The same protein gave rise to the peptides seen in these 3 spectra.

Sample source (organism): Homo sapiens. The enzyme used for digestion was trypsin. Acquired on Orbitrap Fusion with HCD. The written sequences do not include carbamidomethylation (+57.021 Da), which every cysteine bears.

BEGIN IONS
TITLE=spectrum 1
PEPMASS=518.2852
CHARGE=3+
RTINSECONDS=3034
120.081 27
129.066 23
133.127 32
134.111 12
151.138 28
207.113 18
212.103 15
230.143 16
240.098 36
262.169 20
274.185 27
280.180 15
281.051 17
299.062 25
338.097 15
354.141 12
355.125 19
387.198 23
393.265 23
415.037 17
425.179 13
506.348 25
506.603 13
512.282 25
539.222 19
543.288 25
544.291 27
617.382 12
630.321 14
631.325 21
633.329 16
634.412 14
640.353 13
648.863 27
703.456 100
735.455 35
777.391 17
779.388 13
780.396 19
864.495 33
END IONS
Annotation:
m/z 240.098: b2-NH3
m/z 735.455: y6
m/z 864.495: y7
m/z 133.127: y1-H2O
m/z 151.138: y1
m/z 648.863: y11++
m/z 512.282: precursor-H2O+++
m/z 506.348: y4
m/z 393.265: y3
m/z 262.169: y2-H2O
m/z 355.125: b3-NH3
m/z 539.222: b5-H2O
m/z 280.180: y2
m/z 634.412: y5
m/z 640.353: y11-NH3++
m/z 425.179: b4-H2O
m/z 617.382: y5-NH3
m/z 134.111: y1-NH3
m/z 354.141: b3-H2O
Possible peptides: {"QQDANK(+4.03)ETQLLEK(+4.03)": "99%"}

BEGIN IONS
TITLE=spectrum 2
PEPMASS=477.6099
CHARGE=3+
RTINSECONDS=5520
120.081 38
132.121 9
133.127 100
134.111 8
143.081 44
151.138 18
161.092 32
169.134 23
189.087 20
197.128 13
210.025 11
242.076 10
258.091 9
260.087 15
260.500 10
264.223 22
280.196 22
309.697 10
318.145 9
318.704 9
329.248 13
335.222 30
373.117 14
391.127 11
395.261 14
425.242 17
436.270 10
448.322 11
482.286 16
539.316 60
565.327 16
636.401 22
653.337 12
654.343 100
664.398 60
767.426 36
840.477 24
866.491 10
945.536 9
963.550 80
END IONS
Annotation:
m/z 654.343: y6
m/z 133.127: y1-H2O
m/z 963.550: y9
m/z 664.398: b6
m/z 539.316: y5
m/z 120.081: imm F
m/z 767.426: y7
m/z 161.092: a2
m/z 169.134: int PV-CO
m/z 280.196: int FK(+4.03)
m/z 264.223: y2
m/z 636.401: a6
m/z 189.087: b2
m/z 151.138: y1
m/z 425.242: y8-NH3++
m/z 482.286: y4
m/z 565.327: b5
m/z 260.087: int DGS
m/z 395.261: y3
m/z 197.128: int PV
m/z 329.248: int K(+4.03)PV
m/z 391.127: int DGSM
m/z 866.491: y8
m/z 242.076: int DGS-H2O
m/z 318.145: b3-H2O
m/z 945.536: y9-H2O
m/z 134.111: y1-NH3
Possible peptides: {"STFK(+4.03)PVIDGSMLK(+4.03)": "99%"}

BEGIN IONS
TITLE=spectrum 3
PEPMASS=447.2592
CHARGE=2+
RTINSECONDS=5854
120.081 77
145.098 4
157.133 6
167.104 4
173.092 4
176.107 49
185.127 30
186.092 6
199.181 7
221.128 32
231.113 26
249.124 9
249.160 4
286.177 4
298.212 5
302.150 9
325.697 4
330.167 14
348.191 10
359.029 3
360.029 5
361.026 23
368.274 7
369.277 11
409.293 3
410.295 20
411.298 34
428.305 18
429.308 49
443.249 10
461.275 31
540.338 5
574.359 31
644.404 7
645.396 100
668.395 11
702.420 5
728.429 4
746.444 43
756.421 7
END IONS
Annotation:
m/z 645.396: y5
m/z 120.081: imm F
m/z 746.444: y6
m/z 221.128: a2
m/z 574.359: y4
m/z 461.275: y3
m/z 185.127: y1
m/z 231.113: b2-H2O
m/z 348.191: y2
m/z 302.150: b3-H2O
m/z 249.124: b2
m/z 298.212: int AIL
m/z 728.429: y6-H2O
m/z 286.177: int TAI
m/z 173.092: int TA
m/z 145.098: int TA-CO
Possible peptides: {"FTAILYR(+10.01)": "99%"}

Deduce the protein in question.
MAP7 domain-containing protein 3 (MAP7D3, Q8IWC1).

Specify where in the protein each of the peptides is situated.
STFKPVIDGSMLK (52-64), QQDANKETQLLEK (82-94), FTAILYR (142-148).

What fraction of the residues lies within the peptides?
The coverage comes to 33 of 876 residues, or 4%.